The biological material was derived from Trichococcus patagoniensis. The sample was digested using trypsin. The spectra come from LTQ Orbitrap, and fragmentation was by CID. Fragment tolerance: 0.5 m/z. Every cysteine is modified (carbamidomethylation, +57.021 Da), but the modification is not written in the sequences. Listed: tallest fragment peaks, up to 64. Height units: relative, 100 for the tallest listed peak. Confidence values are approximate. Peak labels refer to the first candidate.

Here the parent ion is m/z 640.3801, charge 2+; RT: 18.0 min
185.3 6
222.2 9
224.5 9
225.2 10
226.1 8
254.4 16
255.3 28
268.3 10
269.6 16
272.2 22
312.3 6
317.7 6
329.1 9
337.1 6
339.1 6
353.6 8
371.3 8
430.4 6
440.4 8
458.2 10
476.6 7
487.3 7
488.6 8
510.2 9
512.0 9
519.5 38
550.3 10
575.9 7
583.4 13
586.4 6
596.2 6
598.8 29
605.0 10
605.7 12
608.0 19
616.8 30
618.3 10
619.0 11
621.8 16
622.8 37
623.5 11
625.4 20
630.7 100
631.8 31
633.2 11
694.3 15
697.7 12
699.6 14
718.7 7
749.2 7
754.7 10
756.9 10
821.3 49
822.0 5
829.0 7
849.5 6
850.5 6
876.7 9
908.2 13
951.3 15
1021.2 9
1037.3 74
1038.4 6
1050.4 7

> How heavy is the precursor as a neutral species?
With 1.00728 as the proton mass, (m/z − 1.00728) × 2 = 1278.746 Da.

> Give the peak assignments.
y10	1037.3
y10(2+)	519.5
b9	951.3
b6	694.3
y11(2+)	583.4
y3	329.1
y5	487.3
b8	850.5
y10 M+1	1038.4
y6	586.4

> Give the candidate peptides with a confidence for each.
NKPQIIVGTPGR, probability 99%

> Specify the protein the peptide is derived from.
DEAD-box ATP-dependent RNA helicase CshA (cshA, A0A2T5IF61), residues 118 to 129.

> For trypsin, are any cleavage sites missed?
Zero missed sites.

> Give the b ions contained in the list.
b6, b8 and b9.

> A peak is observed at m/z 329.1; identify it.
m/z 329.1 is due to y3, that is, the last 3 residues (PGR), charge 1+.